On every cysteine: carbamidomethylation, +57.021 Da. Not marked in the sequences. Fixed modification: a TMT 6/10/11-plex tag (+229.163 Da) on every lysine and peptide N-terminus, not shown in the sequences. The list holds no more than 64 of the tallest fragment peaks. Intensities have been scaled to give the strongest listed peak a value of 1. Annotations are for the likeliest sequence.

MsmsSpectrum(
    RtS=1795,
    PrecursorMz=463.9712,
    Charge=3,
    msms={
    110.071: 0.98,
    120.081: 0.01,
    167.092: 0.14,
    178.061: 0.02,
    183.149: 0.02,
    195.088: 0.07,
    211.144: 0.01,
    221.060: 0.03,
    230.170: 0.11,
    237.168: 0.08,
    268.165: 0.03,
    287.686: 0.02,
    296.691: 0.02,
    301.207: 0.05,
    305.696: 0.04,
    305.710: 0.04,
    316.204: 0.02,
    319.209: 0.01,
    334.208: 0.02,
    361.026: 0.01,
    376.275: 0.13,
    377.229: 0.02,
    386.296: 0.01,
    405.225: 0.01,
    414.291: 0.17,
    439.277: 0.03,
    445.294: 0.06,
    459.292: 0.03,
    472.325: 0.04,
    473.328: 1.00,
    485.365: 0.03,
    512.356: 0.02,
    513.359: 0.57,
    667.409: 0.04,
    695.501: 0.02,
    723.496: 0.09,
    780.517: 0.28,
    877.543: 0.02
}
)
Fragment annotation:
376.275	y1+
473.328	y2+
237.168	y2++
305.696	y3++
667.409	y4+
334.208	y4++
877.543	y6+
439.277	y6++
301.207	b1+
414.291	b2+
513.359	b3+
723.496	b5+
780.517	b6+
459.292	b7++
386.296	a2+
485.365	a3+
695.501	a5+
167.092	GH-CO internal
183.149	PL-CO internal
195.088	GH internal
211.144	PL internal
268.165	PLG internal
405.225	PLGH internal
110.071	imm(H)
230.170	tag ion
Suggested sequence: ALVPLGHPK
Confidence in the match: very strong, 99%
Modified residues: only the fixed ones; Molecular formula: C60[13C]8H114N14[15N]2O14; Calculated monoisotopic mass: 1388.8910 Da; Mass error: +0.6 ppm; Share of listed intensity explained: 93%; Bond coverage: 7 of 8; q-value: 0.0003; Observed mass: 1388.892 Da; Order taken from the database: P4-L5

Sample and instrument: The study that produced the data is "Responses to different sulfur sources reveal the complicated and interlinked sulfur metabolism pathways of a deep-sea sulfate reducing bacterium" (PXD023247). The sample originates from Oceanidesulfovibrio marinus. The peptides come from proteins digested with trypsin. How were the spectra acquired? On Q Exactive Plus, using HCD.